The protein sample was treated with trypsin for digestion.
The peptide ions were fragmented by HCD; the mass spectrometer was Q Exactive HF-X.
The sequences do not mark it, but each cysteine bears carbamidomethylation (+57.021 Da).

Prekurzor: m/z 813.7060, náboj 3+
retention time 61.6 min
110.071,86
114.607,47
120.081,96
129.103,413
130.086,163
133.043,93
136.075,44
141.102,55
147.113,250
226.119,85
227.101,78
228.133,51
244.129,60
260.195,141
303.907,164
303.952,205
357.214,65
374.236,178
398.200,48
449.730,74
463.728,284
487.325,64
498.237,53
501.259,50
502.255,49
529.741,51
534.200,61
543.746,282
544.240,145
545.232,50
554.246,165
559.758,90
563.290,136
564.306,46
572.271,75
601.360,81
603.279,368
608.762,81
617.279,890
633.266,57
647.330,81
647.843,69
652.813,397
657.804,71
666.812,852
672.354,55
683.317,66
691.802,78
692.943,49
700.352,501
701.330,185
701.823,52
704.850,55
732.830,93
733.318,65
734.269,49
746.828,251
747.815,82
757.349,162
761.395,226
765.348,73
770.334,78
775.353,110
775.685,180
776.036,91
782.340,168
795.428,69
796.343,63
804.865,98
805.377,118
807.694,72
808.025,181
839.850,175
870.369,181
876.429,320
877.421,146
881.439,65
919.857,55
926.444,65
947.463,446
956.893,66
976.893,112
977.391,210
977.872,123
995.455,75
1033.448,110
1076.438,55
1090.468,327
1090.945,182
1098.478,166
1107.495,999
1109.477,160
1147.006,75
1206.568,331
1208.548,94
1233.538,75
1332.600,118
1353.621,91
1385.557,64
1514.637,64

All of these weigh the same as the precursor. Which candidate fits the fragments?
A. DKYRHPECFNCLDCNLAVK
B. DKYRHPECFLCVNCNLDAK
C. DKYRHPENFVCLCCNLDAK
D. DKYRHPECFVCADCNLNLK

D, DKYRHPECFVCADCNLNLK. How many b and y ions match? 14 for A, 14 for B, 9 for C and 32 for D.

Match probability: 99%
Peak annotations: imm. H (110.07) | imm. F (120.08) | y1-18 (129.10) | y1-17 (130.09) | imm. C(cam) (133.04) | imm. Y (136.08) | y1 (147.11) | b2-18 (226.12) | b2-17 (227.10) | int(NL) (228.13) | b2 (244.13) | y2 (260.20) | y3-17 (357.21) | y3 (374.24) | b7^2 (463.73) | y4 (487.33) | int(PECF) (534.20) | b8^2 (543.75) | y9^2 (554.25) | b4 (563.29) | y5 (601.36) | b9-17^2 (608.76) | b9^2 (617.28) | int(PECFV) (633.27) | b10-18^2 (657.80) | b10^2 (666.81) | a5 (672.35) | b5-17 (683.32) | b5 (700.35) | b11^2 (746.83) | y6 (761.40) | b12^2 (782.34) | p-18^3 (807.69) | p-17^3 (808.03) | b13^2 (839.85) | y14^2 (870.37) | y7 (876.43) | b14^2 (919.86) | b7 (926.44) | y8 (947.46) | b15^2 (976.89) | b15^2 isotope (977.39) | b16^2 (1033.45) | b17^2 (1090.47) | y17^2 (1098.48) | y9 (1107.50) | b18^2 (1147.01) | y10 (1206.57) | b9 (1233.54) | b10 (1332.60) | y11 (1353.62)